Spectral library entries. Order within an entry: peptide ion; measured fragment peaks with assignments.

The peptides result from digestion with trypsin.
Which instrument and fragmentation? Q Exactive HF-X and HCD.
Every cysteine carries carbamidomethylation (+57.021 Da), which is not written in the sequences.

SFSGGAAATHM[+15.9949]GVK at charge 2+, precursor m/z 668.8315
110.0732: 69 imm(H)
112.0524: 101
113.1981: 63
116.1388: 54
127.6538: 67
129.1044: 366 y1-H2O
136.0635: 106
136.0755: 53
147.1146: 175 y1
168.9931: 50
173.0572: 62
175.1225: 70
207.1160: 1000 a2
217.5674: 123
235.1113: 439 b2
240.1372: 114
255.1487: 104
261.1589: 81
300.9207: 164
305.7032: 56
322.1447: 107 b3
357.2198: 65
418.1801: 69 b5-H2O
419.3450: 109
450.2417: 62 y4
465.7078: 60
479.7484: 81 y10 2+
489.2180: 96 b6-H2O
508.2591: 123 y11 2+
519.7756: 96 y12-CH4SO 2+
542.7671: 78 y12-H2O 2+
551.7767: 488 y12 2+
567.2971: 65
575.8065: 102
587.3033: 133 y5
624.3290: 75
625.3149: 96 y13 2+
636.8253: 209 p-CH4SO 2+
644.5709: 62
651.3109: 74
659.8295: 107 p-H2O 2+
660.3144: 137 p-NH3 2+
688.3541: 176 y6
694.3521: 65
695.3915: 69 y7-CH4SO
759.3920: 263 y7
766.4377: 100
830.4238: 253 y8
901.1340: 71
901.4638: 77 y9
958.4903: 112 y10
1015.5186: 162 y11
1038.5439: 167 y12-CH4SO
1079.5096: 165
1102.5417: 244 y12
1103.5312: 161
Est. probability: 99%

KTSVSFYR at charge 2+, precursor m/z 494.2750
101.1091: 56 a1
102.0568: 59
120.0825: 110 imm(F)
129.1042: 1000
130.0883: 116
136.0778: 53 imm(Y)
147.1149: 185
151.0888: 45
156.1044: 36
157.0989: 47
172.0735: 44
175.1224: 109 y1
177.1049: 135
183.1153: 212
185.0950: 46
185.1305: 42
201.0908: 31
201.1262: 524
210.0289: 37
211.1110: 58
212.1427: 57 b2-H2O
213.1267: 36 b2-NH3
229.1215: 84
230.1522: 43 b2
232.1431: 47
260.2002: 147
300.1247: 69
300.9226: 32
321.1618: 37 y2-NH3
333.1928: 89
371.1577: 40
380.2030: 645
391.7131: 48
403.1532: 31
446.2816: 46
460.2827: 66
476.2553: 32
484.7195: 117
485.2114: 31
485.2815: 82 b5-H2O
485.7708: 79
486.2579: 38 b5-NH3
500.2062: 199
518.3021: 60
545.3566: 46
572.2908: 178 y4
575.3123: 71
613.2897: 59
617.3715: 52
653.3273: 37
654.3267: 69 y5-NH3
662.3447: 221
671.3621: 91 y5
672.3510: 36
741.3866: 37
746.4144: 44
758.3935: 569 y6
759.3980: 604
782.4241: 68
815.4194: 30
817.4563: 38
841.4337: 102 y7-H2O
859.4424: 654 y7
869.4281: 80
Est. probability: 99%

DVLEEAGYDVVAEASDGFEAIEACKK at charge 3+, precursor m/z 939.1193
120.0826: 56 imm(F)
129.1041: 92 y1-H2O
136.0777: 91 imm(Y)
157.1358: 82 internal-AI-CO
185.1310: 155 internal-AI
187.1105: 823 a2
215.1058: 1000 b2
215.1409: 179 internal-LE-CO
243.1372: 523 internal-LE
259.0939: 95 internal-EE
298.2166: 131
300.9360: 185
314.1753: 55 internal-DVV
328.1914: 450 b3
330.1356: 74 internal-EEA
336.1252: 109 internal-GYD
369.2550: 129
372.1813: 240 internal-LEE
373.1537: 67
435.1895: 91
435.2476: 85 y3
443.2212: 73 internal-LEEA
457.2337: 229 b4
506.2813: 109 y4
518.1977: 84
586.2799: 112 b5
605.2970: 78
617.2630: 72
635.3318: 179 y5
657.3159: 83 b6
705.3224: 73
713.3450: 65 y13 2+
714.3398: 66 b7
734.3499: 92
748.4044: 81 y6
813.3907: 167 y15 2+
813.8768: 107
819.4572: 107 y7
862.9200: 186 y16 2+
912.4559: 144 y17 2+
948.4897: 85 y8
969.9740: 207 y18 2+
1046.6072: 96
1051.5054: 191 y19 2+
1080.0183: 503 y20 2+
1115.5380: 479 y21 2+
1152.5919: 260 y10
1168.6425: 198
1169.1232: 91
1171.0601: 98 y22-H2O 2+
1180.0669: 269 y22 2+
1225.1807: 147
1235.5712: 77 y23-H2O 2+
1244.5872: 225 y23 2+
1260.6912: 176
1267.6090: 84 y11
1301.1101: 83 y24 2+
1354.6515: 218 y12
1355.6372: 120
1425.6926: 191 y13
1554.7321: 129 y14
1625.7692: 197 y15
1724.8367: 123 y16
1725.8177: 73
Est. probability: 99%

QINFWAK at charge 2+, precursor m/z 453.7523
101.0728: 75 a1
120.0828: 546 imm(F)
129.0678: 259
129.1044: 364 y1-H2O
130.0671: 141
130.0883: 317 y1-NH3
136.0779: 66
147.1150: 510 y1
159.0941: 261 imm(W)
169.1358: 61
175.1217: 56
183.1163: 41
183.1520: 45
196.1475: 327
197.1314: 1000
200.1423: 219 y2-H2O
201.1259: 54 y2-NH3
207.1158: 107
214.1582: 342 a2
218.1532: 595 y2
224.1429: 132 b2-H2O
225.1268: 138 b2-NH3
228.1378: 73 internal-IN
234.1263: 98 internal-NF-CO
234.1492: 48
235.1103: 49
262.1226: 124 internal-NF
295.1471: 51
306.1652: 42 internal-FW-CO
316.1502: 101
322.1756: 83
334.1583: 51 internal-FW
338.1870: 108 b3-H2O
339.1709: 339 b3-NH3
347.2346: 44
375.2098: 41 internal-INF
385.2597: 56
404.2356: 432 y3
435.3400: 129
444.7466: 773 p-H2O 2+
448.2040: 161 internal-NFW
457.2627: 58
458.2469: 57
483.2423: 45
485.2572: 199 b4-H2O
486.2458: 93 b4-NH3
519.2439: 68 internal-NFWA
551.3052: 262 y4
574.3676: 49
613.3188: 56
615.3709: 75
627.3126: 71
643.3452: 67
648.3240: 176 y5-NH3
665.3500: 521 y5
671.3399: 97 b5-H2O
672.3339: 62
673.4343: 96
676.3189: 127
677.3334: 44
679.3677: 55
742.3758: 120 b6-H2O
760.4803: 105
778.4350: 69 y6
Est. probability: 99%